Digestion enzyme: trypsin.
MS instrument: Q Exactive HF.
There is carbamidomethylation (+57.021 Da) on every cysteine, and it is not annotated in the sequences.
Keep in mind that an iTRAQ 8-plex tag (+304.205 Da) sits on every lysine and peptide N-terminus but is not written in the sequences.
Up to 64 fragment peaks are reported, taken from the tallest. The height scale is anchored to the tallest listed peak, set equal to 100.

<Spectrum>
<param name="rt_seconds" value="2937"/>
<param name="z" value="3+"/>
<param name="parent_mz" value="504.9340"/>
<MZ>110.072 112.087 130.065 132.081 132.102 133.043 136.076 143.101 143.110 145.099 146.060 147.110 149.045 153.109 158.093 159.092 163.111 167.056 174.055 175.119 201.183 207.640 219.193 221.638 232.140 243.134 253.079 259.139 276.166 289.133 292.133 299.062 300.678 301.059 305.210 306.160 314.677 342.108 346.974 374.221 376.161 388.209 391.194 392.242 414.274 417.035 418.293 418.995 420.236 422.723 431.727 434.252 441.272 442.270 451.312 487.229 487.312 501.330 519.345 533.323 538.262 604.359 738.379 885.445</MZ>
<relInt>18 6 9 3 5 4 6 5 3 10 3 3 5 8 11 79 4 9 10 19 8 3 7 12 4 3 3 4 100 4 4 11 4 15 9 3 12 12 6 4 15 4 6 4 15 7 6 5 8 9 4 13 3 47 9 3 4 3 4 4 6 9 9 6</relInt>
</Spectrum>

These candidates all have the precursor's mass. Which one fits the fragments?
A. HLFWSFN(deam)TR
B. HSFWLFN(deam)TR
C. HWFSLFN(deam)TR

(C)
How many b and y ions does each candidate match? 6 for A, 7 for B and 11 for C.

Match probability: 99%
Peak annotations: 110.072: imm. H, 112.087: imm. R-NH3, 158.093: y1-NH3, 159.092: imm. W, 175.119: y1, 221.638: b1 2+, 259.139: y2-NH3, 276.166: y2, 305.210: whole tag, 314.677: b2 2+, 388.209: b3 2+, 391.194: y3, 414.274: a1, 422.723: b4-H2O 2+, 431.727: b4 2+, 442.270: b1, 538.262: y4, 738.379: y6, 885.445: y7